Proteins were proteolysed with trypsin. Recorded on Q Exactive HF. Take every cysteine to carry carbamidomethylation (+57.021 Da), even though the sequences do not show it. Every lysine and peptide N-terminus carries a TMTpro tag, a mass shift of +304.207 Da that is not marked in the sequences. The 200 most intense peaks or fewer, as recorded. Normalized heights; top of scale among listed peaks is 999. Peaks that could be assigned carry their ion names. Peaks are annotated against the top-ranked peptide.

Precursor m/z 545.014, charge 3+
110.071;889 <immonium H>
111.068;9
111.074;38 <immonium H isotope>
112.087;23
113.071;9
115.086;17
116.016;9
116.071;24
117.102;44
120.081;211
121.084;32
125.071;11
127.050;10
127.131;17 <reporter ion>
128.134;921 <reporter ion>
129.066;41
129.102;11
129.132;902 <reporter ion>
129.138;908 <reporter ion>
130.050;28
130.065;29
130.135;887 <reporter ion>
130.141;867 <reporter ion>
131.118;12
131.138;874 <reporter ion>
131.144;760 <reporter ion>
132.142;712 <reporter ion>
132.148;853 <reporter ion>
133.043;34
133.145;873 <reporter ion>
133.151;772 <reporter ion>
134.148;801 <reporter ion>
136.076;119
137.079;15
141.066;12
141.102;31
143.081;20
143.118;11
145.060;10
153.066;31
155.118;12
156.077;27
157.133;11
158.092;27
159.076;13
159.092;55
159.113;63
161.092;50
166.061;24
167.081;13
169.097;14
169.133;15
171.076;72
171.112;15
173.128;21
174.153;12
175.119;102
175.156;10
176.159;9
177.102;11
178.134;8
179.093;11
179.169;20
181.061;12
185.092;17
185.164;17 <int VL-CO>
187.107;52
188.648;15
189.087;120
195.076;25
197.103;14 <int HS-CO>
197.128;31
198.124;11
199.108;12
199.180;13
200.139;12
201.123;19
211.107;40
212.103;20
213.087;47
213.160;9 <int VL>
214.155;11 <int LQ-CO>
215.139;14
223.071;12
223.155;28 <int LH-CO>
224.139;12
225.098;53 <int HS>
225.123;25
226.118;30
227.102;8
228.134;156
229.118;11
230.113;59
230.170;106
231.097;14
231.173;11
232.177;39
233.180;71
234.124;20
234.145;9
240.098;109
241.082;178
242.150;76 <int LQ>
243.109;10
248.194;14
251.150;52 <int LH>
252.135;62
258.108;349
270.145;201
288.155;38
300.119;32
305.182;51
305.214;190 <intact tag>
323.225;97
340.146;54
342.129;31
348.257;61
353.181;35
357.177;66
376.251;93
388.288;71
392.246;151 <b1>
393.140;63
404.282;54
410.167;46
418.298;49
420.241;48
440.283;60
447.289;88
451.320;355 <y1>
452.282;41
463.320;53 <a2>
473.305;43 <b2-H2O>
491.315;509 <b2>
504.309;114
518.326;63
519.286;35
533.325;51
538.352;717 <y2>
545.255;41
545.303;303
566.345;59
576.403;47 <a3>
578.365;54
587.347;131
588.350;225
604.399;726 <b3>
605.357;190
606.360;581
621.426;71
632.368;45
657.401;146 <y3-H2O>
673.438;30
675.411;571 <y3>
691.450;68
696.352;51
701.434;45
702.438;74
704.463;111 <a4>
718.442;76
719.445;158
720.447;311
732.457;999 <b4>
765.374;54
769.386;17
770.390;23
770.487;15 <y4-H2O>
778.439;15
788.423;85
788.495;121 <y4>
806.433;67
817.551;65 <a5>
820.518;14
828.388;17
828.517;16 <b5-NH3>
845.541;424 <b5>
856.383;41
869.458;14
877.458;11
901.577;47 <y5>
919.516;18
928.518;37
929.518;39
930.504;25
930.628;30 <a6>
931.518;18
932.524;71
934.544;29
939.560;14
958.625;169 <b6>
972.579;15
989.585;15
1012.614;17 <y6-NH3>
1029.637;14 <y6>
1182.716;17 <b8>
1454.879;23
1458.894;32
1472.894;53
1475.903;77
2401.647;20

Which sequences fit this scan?
SVLQLLHSK, 99%

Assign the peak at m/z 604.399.
It is b3 at m/z 604.399: the first 3 residues (SVL), charge 1+.

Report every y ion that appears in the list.
y1, y2, y3, y4, y5 and y6.